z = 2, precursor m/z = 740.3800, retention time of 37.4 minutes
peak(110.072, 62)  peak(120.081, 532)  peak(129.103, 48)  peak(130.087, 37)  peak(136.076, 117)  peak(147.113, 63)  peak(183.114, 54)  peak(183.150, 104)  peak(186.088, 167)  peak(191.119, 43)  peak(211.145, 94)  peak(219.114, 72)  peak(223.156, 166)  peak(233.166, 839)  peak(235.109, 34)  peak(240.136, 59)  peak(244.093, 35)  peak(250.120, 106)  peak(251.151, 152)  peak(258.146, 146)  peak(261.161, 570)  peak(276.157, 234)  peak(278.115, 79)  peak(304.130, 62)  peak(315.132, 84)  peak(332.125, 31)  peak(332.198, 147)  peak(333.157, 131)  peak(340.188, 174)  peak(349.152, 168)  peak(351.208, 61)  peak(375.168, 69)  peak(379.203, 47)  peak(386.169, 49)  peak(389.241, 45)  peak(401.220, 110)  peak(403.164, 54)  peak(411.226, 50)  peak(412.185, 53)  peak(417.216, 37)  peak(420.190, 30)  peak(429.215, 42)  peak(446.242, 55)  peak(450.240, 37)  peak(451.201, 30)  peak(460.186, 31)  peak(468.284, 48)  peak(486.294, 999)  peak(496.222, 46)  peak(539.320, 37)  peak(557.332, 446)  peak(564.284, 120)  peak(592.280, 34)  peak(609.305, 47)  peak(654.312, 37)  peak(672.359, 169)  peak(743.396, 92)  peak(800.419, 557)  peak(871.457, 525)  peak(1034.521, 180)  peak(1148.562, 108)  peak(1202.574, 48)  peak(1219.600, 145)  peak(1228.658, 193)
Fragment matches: y1 147.113; y2 276.157; y3 389.241; y4 486.294; y5 557.332; y6 672.359; y7 743.396; y8 800.419; y9 871.457; y10 1034.521; y11 1148.562; y12 1219.600; b2 261.161; b3 332.198; b4 446.242; b5 609.305; y1-H2O 129.103; y1-NH3 130.087; y2-H2O 258.146; y4-H2O 468.284; y5-H2O 539.320; y12-NH3 1202.574; b4-NH3 429.215; b5-NH3 592.280; a2 233.166; internal-PI-CO 183.150; internal-AN 186.088; internal-FA-CO 191.119; internal-PI 211.145; internal-FA 219.114; internal-YA 235.109; internal-GAD 244.093; internal-NY-CO 250.120; internal-NY 278.115; internal-AGAD 315.132; internal-FAN 333.157; internal-PIE 340.188; internal-ANY 349.152; internal-APIE 411.226; internal-ANYA 420.190; internal-FANY 496.222; Imm-F 120.081; Imm-Y 136.076
Match: LFANYAGADAPIEK
Confidence: almost certain
Alternative assignments: none
Modified residues: none
Calculated monoisotopic mass: 1478.7405 Da
Error: +3.3 ppm
Intensity explained: 84%
Bonds covered: 12 of 13
Protein: Myosin-7 (MYH7, P12883)
Taxon: Homo sapiens
Observed mass: 1478.745 Da
Order not shown by the fragments: L1-F2

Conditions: Species sampled: Homo sapiens. Fragmentation | HCD.